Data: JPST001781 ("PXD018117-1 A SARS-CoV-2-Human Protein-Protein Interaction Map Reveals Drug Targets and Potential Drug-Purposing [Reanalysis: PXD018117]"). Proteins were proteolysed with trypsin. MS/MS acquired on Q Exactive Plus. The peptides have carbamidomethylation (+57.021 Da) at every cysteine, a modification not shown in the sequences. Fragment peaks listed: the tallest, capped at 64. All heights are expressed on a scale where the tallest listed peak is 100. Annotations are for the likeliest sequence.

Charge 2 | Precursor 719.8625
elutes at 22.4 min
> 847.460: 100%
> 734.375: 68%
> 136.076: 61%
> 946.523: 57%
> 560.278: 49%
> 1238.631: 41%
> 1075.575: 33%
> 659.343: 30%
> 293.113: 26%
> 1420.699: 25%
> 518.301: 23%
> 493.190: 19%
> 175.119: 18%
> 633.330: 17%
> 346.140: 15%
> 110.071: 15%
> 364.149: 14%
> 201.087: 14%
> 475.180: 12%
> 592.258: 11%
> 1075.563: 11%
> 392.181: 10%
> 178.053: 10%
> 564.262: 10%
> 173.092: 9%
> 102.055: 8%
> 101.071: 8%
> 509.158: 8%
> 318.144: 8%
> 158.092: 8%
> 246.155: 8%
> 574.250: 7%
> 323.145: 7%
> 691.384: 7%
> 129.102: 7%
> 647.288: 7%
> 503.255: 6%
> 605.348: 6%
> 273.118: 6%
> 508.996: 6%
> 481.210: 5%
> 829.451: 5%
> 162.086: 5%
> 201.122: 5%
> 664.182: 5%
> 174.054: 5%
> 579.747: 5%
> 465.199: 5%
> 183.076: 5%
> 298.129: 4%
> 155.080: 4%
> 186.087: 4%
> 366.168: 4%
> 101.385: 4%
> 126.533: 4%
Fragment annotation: 175.12 is y1 +R, 518.30 is y4 +SQK, 633.33 is y5 +D, 734.38 is y6 +T, 847.46 is y7 +L, 946.52 is y8 +V, 1075.58 is y9 +E, 1238.63 is y10 +Y, 201.09 is b2 +EA, 364.15 is b3 +Y, 493.19 is b4 +E, 592.26 is b5 +V, 158.09 is y1-NH3, 829.45 is y7-H2O, 183.08 is b2-H2O, 346.14 is b3-H2O, 475.18 is b4-H2O, 574.25 is b5-H2O, 102.06 is a1, 173.09 is a2, 465.20 is a4, 564.26 is a5, 293.11 is int(YE), 392.18 is int(YEV), 101.07 is immonium Q, 136.08 is immonium Y
ID: EAYEVLTDSQKR - 99%
Matched intensity: 69%; Observed mass: 1437.710 Da; Residues whose order the peaks leave open: E1-A2, S9-K11